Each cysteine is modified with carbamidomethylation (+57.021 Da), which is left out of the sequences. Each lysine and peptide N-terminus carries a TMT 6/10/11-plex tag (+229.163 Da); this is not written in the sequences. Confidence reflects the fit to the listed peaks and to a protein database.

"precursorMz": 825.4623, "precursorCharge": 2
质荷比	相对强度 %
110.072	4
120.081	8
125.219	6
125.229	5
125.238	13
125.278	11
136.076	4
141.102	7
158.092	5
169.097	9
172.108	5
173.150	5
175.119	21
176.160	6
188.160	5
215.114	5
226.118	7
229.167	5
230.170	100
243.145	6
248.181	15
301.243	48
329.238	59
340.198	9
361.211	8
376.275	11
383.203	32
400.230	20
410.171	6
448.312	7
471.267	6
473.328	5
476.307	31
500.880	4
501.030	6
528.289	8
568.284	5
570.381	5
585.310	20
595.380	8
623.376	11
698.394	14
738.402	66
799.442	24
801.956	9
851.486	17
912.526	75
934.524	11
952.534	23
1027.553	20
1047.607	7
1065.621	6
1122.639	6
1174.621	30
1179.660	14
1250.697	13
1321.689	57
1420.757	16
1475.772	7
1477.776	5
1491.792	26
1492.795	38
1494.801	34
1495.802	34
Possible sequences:
1. VFFDITIGGAPAGR	very strong
Formula: C74[13C]4H121N18[15N]O20 | Calculated monoisotopic mass: 1648.9140 Da | Precursor mass error: -2.4 ppm | Intensity explained: 72% | Backbone bonds with an ion: 11 of 13 | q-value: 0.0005 | Protein: Peptidyl-prolyl cis-trans isomerase (LOC115531931, A0A8C4ZXA3) | Taxon: Gadus morhua | Order not shown by the fragments: P11-G13
Fragment matches: {"120.08": "immonium F", "141.10": "AP-28 internal", "158.09": "y1-17", "169.10": "AP internal", "175.12": "y1", "215.11": "y2-17", "226.12": "GAP internal", "230.17": "cleaved tag", "301.24": "a1", "329.24": "b1", "383.20": "y4-17", "400.23": "y4", "410.17": "FFD internal", "448.31": "a2", "471.27": "y5", "476.31": "b2", "528.29": "y6", "568.28": "y7-17", "585.31": "y7", "595.38": "a3", "623.38": "b3", "698.39": "y8", "738.40": "b4", "799.44": "y9", "851.49": "b5", "912.53": "y10", "934.52": "b6-18", "952.53": "b6", "1027.55": "y11", "1047.61": "b7-18", "1065.62": "b7", "1122.64": "b8", "1174.62": "y12", "1179.66": "b9", "1250.70": "b10", "1321.69": "y13"}

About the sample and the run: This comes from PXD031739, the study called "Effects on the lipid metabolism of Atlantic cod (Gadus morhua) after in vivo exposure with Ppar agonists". The sample was prepared from Gadus morhua. Sample details: material: liver. The peptides come from proteins digested with trypsin. Data were collected with HCD fragmentation on Q Exactive.